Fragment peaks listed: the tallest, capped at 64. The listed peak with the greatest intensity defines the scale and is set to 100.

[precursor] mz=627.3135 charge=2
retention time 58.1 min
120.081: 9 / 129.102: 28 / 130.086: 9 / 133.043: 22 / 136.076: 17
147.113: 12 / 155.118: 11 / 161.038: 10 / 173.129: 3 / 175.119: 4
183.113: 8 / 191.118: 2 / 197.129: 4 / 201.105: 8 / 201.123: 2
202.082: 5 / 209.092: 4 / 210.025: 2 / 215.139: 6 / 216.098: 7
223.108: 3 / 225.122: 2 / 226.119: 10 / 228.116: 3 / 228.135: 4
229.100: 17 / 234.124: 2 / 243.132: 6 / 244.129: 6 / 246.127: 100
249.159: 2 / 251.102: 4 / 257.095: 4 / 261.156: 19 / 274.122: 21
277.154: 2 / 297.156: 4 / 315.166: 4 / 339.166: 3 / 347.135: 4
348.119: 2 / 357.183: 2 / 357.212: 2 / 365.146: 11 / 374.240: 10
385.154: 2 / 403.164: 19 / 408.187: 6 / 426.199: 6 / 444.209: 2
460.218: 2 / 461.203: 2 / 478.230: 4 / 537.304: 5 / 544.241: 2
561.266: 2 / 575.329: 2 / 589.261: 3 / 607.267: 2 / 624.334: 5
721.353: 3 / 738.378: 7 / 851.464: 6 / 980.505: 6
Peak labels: y1+ = 147.113 | y2+ = 261.156 | y3+ = 374.240 | y4+ = 537.304 | y5+ = 624.334 | y6+ = 738.378 | y7+ = 851.464 | y8+ = 980.505 | b2+ = 274.122 | b3+ = 403.164 | y1-H2O+ = 129.102 | y1-NH3+ = 130.086 | y2-NH3+ = 244.129 | y3-NH3+ = 357.212 | y6-NH3+ = 721.353 | b3-H2O+ = 385.154 | a1+ = 133.043 | a2+ = 246.127 | internal NS = 202.082 | internal LE-CO = 215.139 | internal SY-CO = 223.108 | internal LE-H2O = 225.122 | internal IN = 228.135 | internal LE = 243.132 | internal YL-CO = 249.159 | internal SY = 251.102 | internal YL = 277.154 | internal INS-H2O = 297.156 | internal INS = 315.166 | internal NSY-H2O = 347.135 | internal NSY = 365.146 | internal EINS = 444.209 | internal INSY = 478.230 | Imm-Y = 136.076
Ranked matches: {"C[Carbamidomethyl]LEINSYLNK": 0.99}
PTMs: carbamidomethylation on C1
Theoretical neutral mass: 1252.6122 Da
Precursor error: +0.2 ppm
Share of listed intensity explained: 71%
Species: Treponema denticola
Observed mass: 1252.612 Da

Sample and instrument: Material from Treponema denticola ATCC 35405 was analysed. The sample: strain: ATCC 35405. Enzyme: trypsin. The instrument was Q Exactive.